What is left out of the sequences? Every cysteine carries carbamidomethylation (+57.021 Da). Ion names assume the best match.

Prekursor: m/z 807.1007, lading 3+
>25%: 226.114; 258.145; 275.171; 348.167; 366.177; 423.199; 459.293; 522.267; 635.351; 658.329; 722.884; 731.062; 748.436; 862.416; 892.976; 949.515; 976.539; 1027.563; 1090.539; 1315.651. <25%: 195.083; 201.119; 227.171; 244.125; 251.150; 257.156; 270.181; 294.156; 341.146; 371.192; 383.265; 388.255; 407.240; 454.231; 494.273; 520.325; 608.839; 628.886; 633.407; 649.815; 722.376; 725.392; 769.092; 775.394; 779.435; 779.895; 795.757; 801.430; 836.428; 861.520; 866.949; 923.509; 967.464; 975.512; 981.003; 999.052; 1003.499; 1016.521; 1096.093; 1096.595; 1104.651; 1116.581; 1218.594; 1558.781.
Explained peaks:
275.171  y2
388.255  y3
459.293  y4
775.394  y7
975.512  y9
1090.539  y10
1218.594  y11
1315.651  y12
658.329  y12^2
722.376  y13^2
1558.781  y14
779.895  y14^2
836.428  y15^2
892.976  y16^2
949.515  y17^2
999.052  y18^2
1027.563  y19^2
1096.093  y20^2
731.062  y20^3
366.177  b3
423.199  b4
522.267  b5
635.351  b6
748.436  b7
861.520  b8
976.539  b9
1104.651  b10
779.435  b14^2
981.003  b18^2
1016.521  b19^2
257.156  y2-18
258.145  y2-17
649.815  y12-17^2
348.167  b3-18
494.273  a5
801.430  prec-17^3
227.171  LL internal
244.125  DK internal
251.150  IH internal
270.181  GVL internal
294.156  HGV internal
341.146  PQD internal
383.265  GVLL internal
407.240  IHGV internal
454.231  PQDI internal
722.884  y13^2 M+1
1096.595  y20^2 M+1
First choice: DIHGVLLLDKPQDISSNDALQK (firm)
PTMs: none | Elemental formula: C105H175N29O36 | Theoretical neutral mass: 2418.2755 Da | Error: +2.0 ppm | Matched intensity: 85% | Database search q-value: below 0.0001 | From protein: tRNA pseudouridine synthase B (truB, Q7MAY1) | Organism: Photorhabdus laumondii | Precursor neutral mass: 2418.280 Da | Order taken from the database: D1-I2, S16-D18, Q21-K22

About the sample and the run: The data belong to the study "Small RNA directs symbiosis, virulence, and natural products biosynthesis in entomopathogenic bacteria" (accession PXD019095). Taxon: Photorhabdus laumondii. Proteins were cut into peptides with trypsin. Which instrument? Q Exactive.